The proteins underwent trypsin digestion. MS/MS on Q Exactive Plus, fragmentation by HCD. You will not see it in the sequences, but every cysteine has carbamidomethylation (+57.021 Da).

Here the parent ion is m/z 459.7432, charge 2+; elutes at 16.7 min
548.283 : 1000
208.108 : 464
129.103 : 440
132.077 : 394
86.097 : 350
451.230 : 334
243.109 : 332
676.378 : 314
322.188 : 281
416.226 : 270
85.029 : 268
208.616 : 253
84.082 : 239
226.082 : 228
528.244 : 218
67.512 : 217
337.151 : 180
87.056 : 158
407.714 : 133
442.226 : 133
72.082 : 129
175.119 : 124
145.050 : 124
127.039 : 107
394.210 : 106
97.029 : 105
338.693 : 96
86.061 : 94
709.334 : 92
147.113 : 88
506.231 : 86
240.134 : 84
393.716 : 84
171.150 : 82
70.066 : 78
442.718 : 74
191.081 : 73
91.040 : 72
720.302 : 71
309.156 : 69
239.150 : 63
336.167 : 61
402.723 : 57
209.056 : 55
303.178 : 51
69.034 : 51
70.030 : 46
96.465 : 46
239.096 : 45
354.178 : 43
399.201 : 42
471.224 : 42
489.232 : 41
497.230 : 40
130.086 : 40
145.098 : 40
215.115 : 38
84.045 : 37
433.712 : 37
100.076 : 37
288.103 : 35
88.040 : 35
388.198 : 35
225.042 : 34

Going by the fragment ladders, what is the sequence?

The precursor sits at m/z 459.7432 with charge 2+, so the neutral mass is 917.472 Da.

y-ion ladder, read starting at the C-terminus, from H2O plus a proton (19.018):
y1 175.119: +156.101 = R
y2 322.188: +147.069 = F
y3 451.230: +129.042 = E
y4 548.283: +97.053 = P
y5 676.378: +128.095 = K
Going from the last y ion to the whole peptide (MH+): 242.10 = a gap, perhaps N + Q

Putting the steps together: [gap 242.10]KPEFR. This is not a full sequence.

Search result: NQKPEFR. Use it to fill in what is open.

- NQ: calculated 242.102, observed 242.10
Its calculated mass is 917.472 Da, and the precursor gives 917.472.

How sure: confident
Marked peaks:
70.07: immonium P
84.05: immonium E-18
84.08: immonium K-17
87.06: a1
175.12: y1
215.12: a2
226.08: b2-17
243.11: b2
322.19: y2
338.69: y5(2+)
354.18: b3-17
393.72: y6-18(2+)
394.21: y6-17(2+)
402.72: y6(2+)
451.23: y3
548.28: y4
676.38: y5